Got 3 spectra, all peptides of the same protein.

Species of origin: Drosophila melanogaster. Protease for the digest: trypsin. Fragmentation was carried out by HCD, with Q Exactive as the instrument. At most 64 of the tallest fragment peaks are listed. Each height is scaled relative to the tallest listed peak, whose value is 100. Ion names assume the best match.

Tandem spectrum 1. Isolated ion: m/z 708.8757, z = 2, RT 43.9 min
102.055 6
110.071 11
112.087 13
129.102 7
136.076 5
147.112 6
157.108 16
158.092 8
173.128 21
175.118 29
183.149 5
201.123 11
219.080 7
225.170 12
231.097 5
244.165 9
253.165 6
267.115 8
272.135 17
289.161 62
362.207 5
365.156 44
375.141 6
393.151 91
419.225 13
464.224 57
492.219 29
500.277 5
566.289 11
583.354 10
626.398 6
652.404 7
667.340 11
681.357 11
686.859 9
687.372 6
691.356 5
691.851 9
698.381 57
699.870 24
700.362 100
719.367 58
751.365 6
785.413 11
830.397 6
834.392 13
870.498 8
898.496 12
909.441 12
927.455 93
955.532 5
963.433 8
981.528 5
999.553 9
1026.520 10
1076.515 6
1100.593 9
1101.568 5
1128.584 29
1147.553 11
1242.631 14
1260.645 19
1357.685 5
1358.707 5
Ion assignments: 102.055 [Imm-E], 112.087 [Imm-R-NH3], 157.108 [y1-H2O+], 158.092 [y1-NH3+], 173.128 [int SL-CO], 175.118 [y1+], 201.123 [int SL], 231.097 [int TE], 253.165 [b2-NH3+], 272.135 [y2-NH3+], 289.161 [y2+], 500.277 [b9++], 583.354 [b5+], 681.357 [b6-NH3+], 698.381 [b6+], 699.870 [precursor-H2O++], 700.362 [precursor-NH3++], 719.367 [y6+], 785.413 [b7+], 834.392 [y7+], 870.498 [a8+], 898.496 [b8+], 963.433 [y8+], 981.528 [b9-H2O+], 999.553 [b9+], 1076.515 [y9+], 1100.593 [a10+], 1128.584 [b10+], 1147.553 [y10+], 1242.631 [b11+], 1260.645 [y11+]
Assignment: RLALEDSLTENR
Posterior probability: 0.99
Next best: n/a

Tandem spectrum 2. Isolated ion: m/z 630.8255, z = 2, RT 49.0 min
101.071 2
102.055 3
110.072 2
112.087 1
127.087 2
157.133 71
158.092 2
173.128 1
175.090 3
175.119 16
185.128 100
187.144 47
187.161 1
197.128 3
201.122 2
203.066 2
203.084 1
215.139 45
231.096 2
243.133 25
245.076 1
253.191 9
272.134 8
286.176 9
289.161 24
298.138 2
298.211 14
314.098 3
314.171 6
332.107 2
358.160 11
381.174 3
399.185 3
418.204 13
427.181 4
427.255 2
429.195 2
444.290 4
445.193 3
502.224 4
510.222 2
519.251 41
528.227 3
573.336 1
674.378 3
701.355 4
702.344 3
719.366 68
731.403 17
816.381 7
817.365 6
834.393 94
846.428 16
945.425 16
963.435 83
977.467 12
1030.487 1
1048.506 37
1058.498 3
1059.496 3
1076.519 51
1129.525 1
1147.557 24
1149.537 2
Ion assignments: 102.055 [Imm-E], 112.087 [Imm-R-NH3], 157.133 [a2+], 158.092 [y1-NH3+], 173.128 [int SL-CO], 175.119 [y1+], 185.128 [b2+], 187.144 [int LT-CO], 197.128 [int LT-H2O], 201.122 [int SL], 203.066 [int DS], 215.139 [int LT], 231.096 [int TE], 243.133 [int LE], 245.076 [int ED], 272.134 [y2-NH3+], 289.161 [y2+], 298.211 [b3+], 314.098 [int EDS-H2O], 314.171 [int ALE], 332.107 [int EDS], 358.160 [int LED], 418.204 [y3+], 427.255 [b4+], 429.195 [int ALED], 445.193 [int LEDS], 502.224 [y4-NH3+], 519.251 [y4+], 701.355 [y6-H2O+], 702.344 [y6-NH3+], 719.366 [y6+], 816.381 [y7-H2O+], 817.365 [y7-NH3+], 834.393 [y7+], 945.425 [y8-H2O+], 963.435 [y8+], 1059.496 [y9-NH3+], 1076.519 [y9+], 1147.557 [y10+]
Assignment: LALEDSLTENR
Posterior probability: 0.99
Next best: n/a

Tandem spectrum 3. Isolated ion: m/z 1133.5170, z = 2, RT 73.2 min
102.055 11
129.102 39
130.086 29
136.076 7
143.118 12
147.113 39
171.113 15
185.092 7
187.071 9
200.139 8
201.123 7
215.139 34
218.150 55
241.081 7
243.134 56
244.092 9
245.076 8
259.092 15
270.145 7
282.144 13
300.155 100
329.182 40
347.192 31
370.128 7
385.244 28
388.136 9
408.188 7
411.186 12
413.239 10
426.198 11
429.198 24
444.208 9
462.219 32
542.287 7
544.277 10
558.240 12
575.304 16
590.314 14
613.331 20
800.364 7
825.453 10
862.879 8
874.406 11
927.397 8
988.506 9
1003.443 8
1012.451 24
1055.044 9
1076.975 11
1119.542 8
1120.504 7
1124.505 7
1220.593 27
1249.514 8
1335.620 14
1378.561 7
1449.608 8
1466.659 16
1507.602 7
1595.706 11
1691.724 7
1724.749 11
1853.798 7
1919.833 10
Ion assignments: 102.055 [Imm-E], 129.102 [y1-H2O+], 130.086 [y1-NH3+], 143.118 [int GL-CO], 147.113 [y1+], 171.113 [int GL], 187.071 [int EG], 200.139 [y2-H2O+], 201.123 [y2-NH3+], 215.139 [a2+], 218.150 [y2+], 241.081 [int EE-H2O], 243.134 [b2+], 245.076 [int DE], 259.092 [int EE], 282.144 [b3-H2O+], 300.155 [b3+], 329.182 [y3-H2O+], 347.192 [y3+], 385.244 [a4+], 388.136 [int EEE], 413.239 [b4+], 429.198 [int EGLE], 444.208 [y4-H2O+], 462.219 [y4+], 542.287 [b5+], 575.304 [y5+], 800.364 [b7+], 862.879 [y14++], 927.397 [y15++], 988.506 [y8+], 1003.443 [y17-H2O++], 1012.451 [y17++], 1076.975 [y18++], 1119.542 [y9+], 1124.505 [precursor-H2O++], 1220.593 [y10+], 1335.620 [y11+], 1466.659 [y12+], 1595.706 [y13+], 1691.724 [b14+], 1724.749 [y14+], 1853.798 [y15+], 1919.833 [b16+]
Assignment: IEGLEEEMDTMRQELDEAK
Posterior probability: 0.99
Next best: n/a

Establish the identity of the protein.
Geminin (geminin, Q7JX41).

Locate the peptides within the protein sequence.
RLALEDSLTENR (126-137), LALEDSLTENR (127-137), IEGLEEEMDTMRQELDEAK (143-161).

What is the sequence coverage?
31 of the 192 residues, or 16%.